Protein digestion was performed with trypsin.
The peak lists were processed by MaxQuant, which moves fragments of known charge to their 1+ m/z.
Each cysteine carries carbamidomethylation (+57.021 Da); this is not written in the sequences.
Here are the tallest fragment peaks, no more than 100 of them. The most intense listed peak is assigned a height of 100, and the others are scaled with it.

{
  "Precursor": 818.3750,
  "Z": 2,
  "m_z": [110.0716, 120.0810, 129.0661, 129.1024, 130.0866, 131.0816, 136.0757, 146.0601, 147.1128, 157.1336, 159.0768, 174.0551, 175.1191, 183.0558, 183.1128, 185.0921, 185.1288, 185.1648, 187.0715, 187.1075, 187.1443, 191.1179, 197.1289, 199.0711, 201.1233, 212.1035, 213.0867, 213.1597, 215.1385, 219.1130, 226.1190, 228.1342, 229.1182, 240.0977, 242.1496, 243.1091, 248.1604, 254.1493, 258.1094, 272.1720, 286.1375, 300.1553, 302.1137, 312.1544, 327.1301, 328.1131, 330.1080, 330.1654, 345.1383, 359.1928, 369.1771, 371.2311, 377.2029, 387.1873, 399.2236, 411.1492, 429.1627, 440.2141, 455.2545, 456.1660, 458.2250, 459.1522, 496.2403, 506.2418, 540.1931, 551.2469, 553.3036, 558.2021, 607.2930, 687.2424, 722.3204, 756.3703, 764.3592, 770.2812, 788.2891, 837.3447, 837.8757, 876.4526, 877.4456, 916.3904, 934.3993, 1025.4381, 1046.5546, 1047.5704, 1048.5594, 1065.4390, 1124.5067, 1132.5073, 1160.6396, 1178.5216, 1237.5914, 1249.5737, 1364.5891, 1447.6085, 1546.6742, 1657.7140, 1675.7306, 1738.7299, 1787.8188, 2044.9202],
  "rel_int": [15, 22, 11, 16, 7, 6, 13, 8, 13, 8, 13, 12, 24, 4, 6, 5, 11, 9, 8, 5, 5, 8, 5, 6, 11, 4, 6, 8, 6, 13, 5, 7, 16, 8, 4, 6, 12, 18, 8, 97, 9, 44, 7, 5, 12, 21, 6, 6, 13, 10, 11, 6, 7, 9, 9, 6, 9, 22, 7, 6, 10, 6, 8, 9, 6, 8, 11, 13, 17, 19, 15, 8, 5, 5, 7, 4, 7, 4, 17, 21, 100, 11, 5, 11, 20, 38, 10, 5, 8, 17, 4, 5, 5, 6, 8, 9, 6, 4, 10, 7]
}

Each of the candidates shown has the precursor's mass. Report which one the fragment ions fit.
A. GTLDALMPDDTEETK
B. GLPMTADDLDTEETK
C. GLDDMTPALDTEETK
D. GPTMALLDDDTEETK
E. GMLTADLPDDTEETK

It is A, GTLDALMPDDTEETK.

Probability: 99%
Ions assigned:
- 129.1024: y1-H2O
- 130.0866: y1-NH3
- 131.0816: a2
- 147.1128: y1
- 159.0768: b2
- 248.1604: y2
- 254.1493: b3-H2O
- 300.1553: int. LDA
- 312.1544: int. TLD-H2O
- 328.1131: int. PDD
- 330.1654: int. TLD
- 359.1928: y3-H2O
- 369.1771: b4-H2O
- 377.2029: y3
- 387.1873: b4
- 429.1627: int. PDDT
- 440.2141: b5-H2O
- 458.2250: b5
- 459.1522: int. MPDD
- 506.2418: y4
- 553.3036: b6-H2O
- 558.2021: int. PDDTE
- 607.2930: y5
- 687.2424: int. PDDTEE
- 722.3204: y6
- 837.3447: y7
- 916.3904: y8-H2O
- 934.3993: y8
- 1065.4390: y9
- 1178.5216: y10
- 1364.5891: y12